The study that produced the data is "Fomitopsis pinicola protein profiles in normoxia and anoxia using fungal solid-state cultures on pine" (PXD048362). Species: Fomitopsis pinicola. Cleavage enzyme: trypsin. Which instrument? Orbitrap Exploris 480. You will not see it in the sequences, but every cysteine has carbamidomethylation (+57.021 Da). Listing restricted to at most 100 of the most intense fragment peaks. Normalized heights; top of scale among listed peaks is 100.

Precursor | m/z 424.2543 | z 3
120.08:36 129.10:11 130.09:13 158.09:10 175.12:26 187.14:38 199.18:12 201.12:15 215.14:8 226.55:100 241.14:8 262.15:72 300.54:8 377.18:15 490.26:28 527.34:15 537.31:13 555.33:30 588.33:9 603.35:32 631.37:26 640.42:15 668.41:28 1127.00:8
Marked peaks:
y1: 175.12
y2: 262.15
y3: 377.18
y4: 490.26
y5: 603.35
b5: 555.33
b6: 668.41
y1-NH3: 158.09
b5-H2O: 537.31
a6: 640.42
int TI-CO: 187.14
int LS: 201.12
int TI: 215.14
Assignment: RPLSTIILDSR (0.99)
Theoretical neutral mass: 1269.7405 Da | Matched intensity: 57% | Observed mass: 1269.741 Da | Stretches of unproven order: R1-T5